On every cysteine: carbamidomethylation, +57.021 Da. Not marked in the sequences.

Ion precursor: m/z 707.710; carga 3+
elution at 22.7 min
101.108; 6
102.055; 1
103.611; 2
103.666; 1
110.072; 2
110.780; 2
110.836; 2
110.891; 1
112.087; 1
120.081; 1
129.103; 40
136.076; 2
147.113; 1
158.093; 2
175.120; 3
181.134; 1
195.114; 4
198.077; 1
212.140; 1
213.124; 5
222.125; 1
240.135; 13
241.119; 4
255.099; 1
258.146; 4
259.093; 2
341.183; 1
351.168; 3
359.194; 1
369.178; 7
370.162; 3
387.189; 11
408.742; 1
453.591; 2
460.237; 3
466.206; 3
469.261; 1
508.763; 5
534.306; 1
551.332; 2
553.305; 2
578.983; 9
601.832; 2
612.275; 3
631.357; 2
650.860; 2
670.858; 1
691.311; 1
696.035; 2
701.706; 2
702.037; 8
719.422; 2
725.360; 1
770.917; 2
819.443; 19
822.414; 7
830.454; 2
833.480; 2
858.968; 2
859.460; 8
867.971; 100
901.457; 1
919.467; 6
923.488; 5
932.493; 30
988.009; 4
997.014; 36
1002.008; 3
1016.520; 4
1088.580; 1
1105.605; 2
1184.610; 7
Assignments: no assignments
Hits: not identified
Observed mass: 2120.108 Da

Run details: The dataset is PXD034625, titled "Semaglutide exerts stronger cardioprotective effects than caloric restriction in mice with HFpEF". Species: Mus musculus. Experimental condition: material: blood plasma. The sample was digested using trypsin. Fragmentation mode: HCD.